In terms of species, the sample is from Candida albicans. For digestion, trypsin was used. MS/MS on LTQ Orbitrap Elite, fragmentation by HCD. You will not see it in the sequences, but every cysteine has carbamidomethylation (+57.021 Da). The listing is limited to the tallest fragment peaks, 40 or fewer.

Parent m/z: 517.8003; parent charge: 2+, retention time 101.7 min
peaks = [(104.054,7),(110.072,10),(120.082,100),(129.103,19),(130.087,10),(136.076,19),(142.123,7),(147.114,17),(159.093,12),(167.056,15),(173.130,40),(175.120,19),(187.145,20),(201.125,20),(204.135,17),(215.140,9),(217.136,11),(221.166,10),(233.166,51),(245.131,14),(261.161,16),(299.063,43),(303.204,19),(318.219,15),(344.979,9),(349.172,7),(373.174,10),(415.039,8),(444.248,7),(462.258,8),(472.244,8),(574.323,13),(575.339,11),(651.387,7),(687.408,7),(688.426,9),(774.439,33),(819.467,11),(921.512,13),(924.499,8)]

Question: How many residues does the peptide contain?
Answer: Residue count: 10.

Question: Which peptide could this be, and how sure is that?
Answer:
  IFSLGDVVGK - 99%

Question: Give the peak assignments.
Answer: immonium F (120.082), y1-H2O (129.103), y1-NH3 (130.087), y1 (147.114), internal-SL-CO (173.130), internal-SL (201.125), y2 (204.135), a2 (233.166), b2 (261.161), y3 (303.204), internal-SLGD (373.174), y6 (574.323), y7 (687.408), y8 (774.439), y9 (921.512)

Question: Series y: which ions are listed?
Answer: y1, y2, y3, y6, y7, y8 and y9.

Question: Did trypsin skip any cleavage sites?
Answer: None present.